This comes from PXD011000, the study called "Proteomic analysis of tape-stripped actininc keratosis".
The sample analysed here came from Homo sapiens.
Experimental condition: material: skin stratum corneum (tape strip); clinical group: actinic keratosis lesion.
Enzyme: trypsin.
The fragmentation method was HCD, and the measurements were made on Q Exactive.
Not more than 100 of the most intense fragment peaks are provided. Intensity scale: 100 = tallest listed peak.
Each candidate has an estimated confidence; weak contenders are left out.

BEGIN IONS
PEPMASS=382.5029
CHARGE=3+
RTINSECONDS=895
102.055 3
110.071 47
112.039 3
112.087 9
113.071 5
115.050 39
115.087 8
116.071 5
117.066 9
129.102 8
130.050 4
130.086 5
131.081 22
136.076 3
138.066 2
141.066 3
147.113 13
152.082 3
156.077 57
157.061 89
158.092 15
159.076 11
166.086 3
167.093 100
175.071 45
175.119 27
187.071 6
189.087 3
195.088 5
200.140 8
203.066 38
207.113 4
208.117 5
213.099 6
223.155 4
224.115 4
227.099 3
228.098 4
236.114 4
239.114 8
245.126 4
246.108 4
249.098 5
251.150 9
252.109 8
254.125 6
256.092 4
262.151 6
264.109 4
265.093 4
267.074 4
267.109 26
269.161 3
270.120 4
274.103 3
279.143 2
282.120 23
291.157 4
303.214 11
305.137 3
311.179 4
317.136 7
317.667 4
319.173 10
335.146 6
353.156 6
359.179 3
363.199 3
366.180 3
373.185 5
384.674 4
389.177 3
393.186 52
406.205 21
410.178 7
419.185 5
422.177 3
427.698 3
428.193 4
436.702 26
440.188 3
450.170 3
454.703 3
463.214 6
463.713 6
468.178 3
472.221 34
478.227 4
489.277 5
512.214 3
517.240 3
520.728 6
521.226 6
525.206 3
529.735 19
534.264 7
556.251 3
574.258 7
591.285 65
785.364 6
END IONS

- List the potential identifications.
  SDASH[+57.0215]GQSGSR (prob. 90%)

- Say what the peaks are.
  175.119 is y1; 262.151 is y2; 319.173 is y3; 406.205 is y4; 534.264 is y5; 591.285 is y6; 785.364 is y7; 393.186 is y7(2+); 436.702 is y8(2+); 472.221 is y9(2+); 529.735 is y10(2+); 203.066 is b2; 274.103 is b3; 158.092 is y1-NH3; 245.126 is y2-NH3; 389.177 is y4-NH3; 517.240 is y5-NH3; 574.258 is y6-NH3; 384.674 is y7-NH3(2+); 427.698 is y8-H2O(2+); 428.193 is y8-NH3(2+); 463.214 is y9-H2O(2+); 463.713 is y9-NH3(2+); 520.728 is y10-H2O(2+); 521.226 is y10-NH3(2+); 256.092 is b3-H2O; 175.071 is a2; 246.108 is a3; 131.081 is int AS-CO; 141.066 is int AS-H2O; 159.076 is int AS; 187.071 is int DA; 224.115 is int H[+57.0215]G-CO; 252.109 is int H[+57.0215]G; 254.125 is int SH[+57.0215]-CO; 264.109 is int SH[+57.0215]-H2O; 282.120 is int SH[+57.0215]; 335.146 is int ASH[+57.0215]-H2O; 353.156 is int ASH[+57.0215]; 410.178 is int ASH[+57.0215]G; 110.071 is immonium H; 112.087 is immonium R-NH3